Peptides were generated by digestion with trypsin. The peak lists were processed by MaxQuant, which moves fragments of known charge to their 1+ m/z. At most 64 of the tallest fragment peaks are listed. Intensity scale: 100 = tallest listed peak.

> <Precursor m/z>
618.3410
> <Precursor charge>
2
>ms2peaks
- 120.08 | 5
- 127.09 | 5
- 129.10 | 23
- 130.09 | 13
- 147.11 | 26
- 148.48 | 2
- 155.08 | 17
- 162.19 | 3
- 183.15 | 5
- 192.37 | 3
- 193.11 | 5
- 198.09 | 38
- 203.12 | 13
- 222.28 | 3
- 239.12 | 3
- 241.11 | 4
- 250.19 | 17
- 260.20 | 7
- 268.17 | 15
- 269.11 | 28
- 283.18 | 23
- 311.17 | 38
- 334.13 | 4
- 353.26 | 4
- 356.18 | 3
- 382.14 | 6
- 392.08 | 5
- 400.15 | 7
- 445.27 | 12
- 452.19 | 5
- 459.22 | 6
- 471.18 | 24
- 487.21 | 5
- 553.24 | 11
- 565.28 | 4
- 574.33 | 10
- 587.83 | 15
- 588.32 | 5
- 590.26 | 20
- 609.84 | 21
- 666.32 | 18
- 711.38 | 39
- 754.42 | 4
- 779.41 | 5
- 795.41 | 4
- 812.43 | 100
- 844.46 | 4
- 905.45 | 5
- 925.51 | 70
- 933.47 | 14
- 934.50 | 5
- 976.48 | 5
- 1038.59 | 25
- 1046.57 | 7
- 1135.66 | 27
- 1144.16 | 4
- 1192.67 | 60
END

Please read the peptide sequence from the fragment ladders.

The uncharged mass of the precursor at m/z 618.3410 (2+) is 1234.667 Da.

Take water plus a proton (19.018) as the start and read the y series from the C-terminus:
y1 147.11: +128.09 = K
y2 260.20: +113.09 = L/I
y4 445.27: +185.07 = a gap that could be A + N, or G + Q
y5 574.33: +129.06 = E
y6 711.38: +137.05 = H
y7 812.43: +101.05 = T
y8 925.51: +113.08 = L/I
y9 1038.59: +113.08 = L/I
y10 1135.66: +97.07 = P
Mass difference, last y ion to MH+: 100.01 = G with the terminal +43.01

b series, N-terminal end first, starting from the mass of a proton (1.007):
b(n) 198.09: +197.08 = residues left unassigned
b(n) 311.17: +113.08 = L/I
b(n) 905.45: +594.28 = residues left unassigned
b(n) 976.48: +71.03 = A
Step from the last b ion to MH+ less water: 241.18 = a gap that could be K + L/I

b 905.45 plus y 445.27 differs from the neutral mass plus two protons by 114.04 = N

Peptide: (carb)-GPLLTHENALK | calculated mass: 1234.667 Da. The masses do not tell L from I, so that choice is not read from the ladders.

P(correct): 85%
Ion assignments:
ion	m/z
y7	812.43
y8	925.51
y6	711.38
b2	198.09
b3	311.17
y10	1135.66
y1	147.11
y9	1038.59
a3	283.18
y1-H2O	129.10
precursor-NH3(2+)	609.84
y1-NH3	130.09
y4	445.27
y5	574.33
y2	260.20
b8	905.45
b9	976.48
y7-NH3	795.41